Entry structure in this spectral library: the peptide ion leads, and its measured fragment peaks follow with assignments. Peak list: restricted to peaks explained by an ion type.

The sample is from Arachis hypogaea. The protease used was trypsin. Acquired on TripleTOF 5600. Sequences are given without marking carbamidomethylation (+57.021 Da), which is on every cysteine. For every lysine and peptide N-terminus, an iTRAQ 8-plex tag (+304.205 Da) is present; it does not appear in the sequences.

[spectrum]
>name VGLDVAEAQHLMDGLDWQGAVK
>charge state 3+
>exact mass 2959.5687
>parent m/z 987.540
mass	Abund (%)	Annotation
110.073	69.5	Imm-H
159.092	8.3	Imm-W
201.086	6.2	int. AE
251.149	14.3	int. HL
257.125	4.5	int. QGA
286.141	12.0	int. GLD
302.115	4.5	int. DW
305.213	26.0	intact tag
376.284	11.1	a1
404.279	72.1	b1
451.314	62.4	y1
461.295	19.3	b2
497.215	5.4	int. HLMD
546.393	5.2	a3
550.382	23.7	y2
574.387	26.0	b3
621.419	11.4	y3
678.454	25.3	y4
689.409	100.0	b4
788.478	62.3	b5
789.462	18.1	y5-NH3
806.508	8.4	y5
859.519	39.1	b6
985.009	16.0	b16^2
992.588	18.1	y6
1059.582	24.4	b8
1107.607	10.9	y7
1159.661	8.1	a9
1187.658	72.3	b9
1277.724	18.1	y9
1307.701	4.6	b10-NH3
1324.704	46.6	b10
1392.724	7.4	y10
1409.798	5.1	a11
1437.789	16.5	b11
1568.846	10.5	b12
1683.852	23.4	b13
1740.876	9.6	b14
Conf.: 99%

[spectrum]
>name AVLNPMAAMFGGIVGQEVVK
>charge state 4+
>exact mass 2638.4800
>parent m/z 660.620
mass	Abund (%)	Annotation
285.157	5.3	int. VGQ
327.205	6.1	int. VLN
376.248	39.0	b1
451.311	36.8	y1
475.311	31.6	b2
502.212	4.0	int. PMAAM
550.386	28.1	y2
588.405	20.9	b3
649.454	8.9	y3
702.435	100.0	b4
778.500	6.0	y4
799.497	20.5	b5
930.540	4.8	b6
963.591	4.4	y6
1001.566	5.6	b7
1055.583	2.8	b8-NH3
1062.629	6.9	y7
1072.602	18.4	b8
Conf.: 99%